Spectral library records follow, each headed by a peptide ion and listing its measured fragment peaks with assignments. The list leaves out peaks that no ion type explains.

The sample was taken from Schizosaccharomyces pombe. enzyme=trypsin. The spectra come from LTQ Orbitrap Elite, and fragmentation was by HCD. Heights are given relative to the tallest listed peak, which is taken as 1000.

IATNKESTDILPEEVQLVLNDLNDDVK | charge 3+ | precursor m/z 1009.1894
147.113 (48) y(1)
227.102 (88) internal-PE
246.182 (95) y(2)
356.146 (302) internal-PEE
361.209 (78) y(3)
455.211 (190) internal-PEEV
476.232 (81) y(4)
480.735 (62) b(9)^2+
537.277 (83) b(10)^2+
590.275 (134) y(5)
657.358 (46) b(6)
696.356 (219) internal-PEEVQL
771.392 (228) b(14)^2+
818.385 (205) y(7)
820.916 (149) b(15)^2+
884.955 (391) b(16)^2+
911.950 (139) y(16)-NH3^2+
920.469 (444) y(16)^2+
932.428 (605) y(8)
941.493 (272) b(17)^2+
942.457 (48) b(9)-H2O
960.462 (152) b(9)
977.004 (104) y(17)^2+
991.038 (197) b(18)^2+
1003.498 (83) precursor-NH3^3+
1045.516 (881) y(9)
1073.547 (408) b(10)
1127.547 (69) y(10)-NH3
1144.583 (532) y(10)
1186.631 (1000) b(11)
1257.668 (352) y(11)
1385.731 (217) y(12)
1412.701 (76) b(13)
1484.768 (126) y(13)
1613.824 (80) y(14)
1839.932 (204) y(16)
Est. probability: 0.99

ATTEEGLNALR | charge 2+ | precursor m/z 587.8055
145.097 (249) a(2)
155.081 (70) b(2)-H2O
173.092 (387) b(2)
175.119 (144) y(1)
185.092 (49) internal-TT-H2O
203.103 (218) internal-TT
213.087 (90) internal-TE-H2O
231.097 (338) internal-TE
256.129 (417) b(3)-H2O
259.092 (33) internal-EE
274.140 (31) b(3)
288.203 (90) y(2)
342.128 (49) internal-TEE-H2O
359.240 (121) y(3)
360.140 (130) internal-TEE
375.187 (47) a(4)
385.171 (143) b(4)-H2O
403.182 (96) b(4)
451.238 (48) y(8)^2+
473.282 (296) y(4)
492.759 (378) y(9)-H2O^2+
501.763 (302) y(9)^2+
504.229 (29) a(5)
514.214 (63) b(5)-H2O
532.224 (70) b(5)
543.285 (50) y(10)-H2O^2+
552.286 (99) y(10)^2+
571.234 (27) b(6)-H2O
578.800 (157) precursor-H2O^2+
643.388 (1000) y(6)
754.417 (35) y(7)-H2O
772.430 (1000) y(7)
816.372 (39) b(8)
883.459 (55) y(8)-H2O
901.473 (561) y(8)
984.514 (45) y(9)-H2O
1002.520 (658) y(9)
Est. probability: 0.99

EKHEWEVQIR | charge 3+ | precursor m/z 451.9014
159.092 (149) imm. W
175.119 (109) y(1)
200.121 (20) y(3)-NH3^2+
208.635 (26) y(3)^2+
240.135 (43) b(2)-H2O
253.621 (21) b(4)-H2O^2+
258.168 (82) y(4)^2+
267.108 (26) internal-HE
288.135 (23) internal-EW-CO
288.203 (212) y(2)
316.128 (20) internal-EW
346.661 (139) b(5)-H2O^2+
355.666 (53) b(5)^2+
377.193 (41) b(3)-H2O
395.203 (32) b(3)
398.253 (28) y(3)-H2O
399.235 (79) y(3)-NH3
407.217 (46) y(6)-NH3^2+
408.888 (23) y(9)^3+
411.182 (184) b(6)-H2O^2+
415.729 (28) y(6)^2+
416.262 (751) y(3)
420.187 (89) b(6)^2+
445.898 (1000) precursor-H2O^3+
460.716 (115) b(7)-H2O^2+
469.722 (66) b(7)^2+
498.302 (26) y(4)-NH3
506.236 (77) b(4)-H2O
515.330 (558) y(4)
524.247 (65) b(4)
548.781 (69) y(8)^2+
612.828 (41) y(9)^2+
626.362 (50) y(5)-H2O
644.373 (267) y(5)
692.308 (65) b(5)-H2O
710.322 (42) b(5)
821.358 (119) b(6)-H2O
830.451 (40) y(6)
839.368 (84) b(6)
920.429 (20) b(7)-H2O
Est. probability: 0.99

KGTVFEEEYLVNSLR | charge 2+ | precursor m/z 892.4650
175.120 (177) y(1)
186.125 (127) b(2)
287.172 (63) b(3)
358.246 (116) a(4)
368.232 (73) b(4)-H2O
386.238 (383) b(4)
489.279 (168) y(4)
533.309 (162) b(5)
588.344 (149) y(5)
662.352 (172) b(6)
701.428 (143) y(6)
791.390 (168) b(7)
864.496 (268) y(7)
883.460 (674) precursor-H2O^2+
883.958 (1000) precursor-NH3^2+
920.426 (104) b(8)
993.525 (206) y(8)
1122.579 (305) y(9)
1251.615 (382) y(10)
1295.651 (237) b(11)
1398.687 (742) y(11)
1598.778 (104) y(13)
1655.796 (221) y(14)
Est. probability: 0.99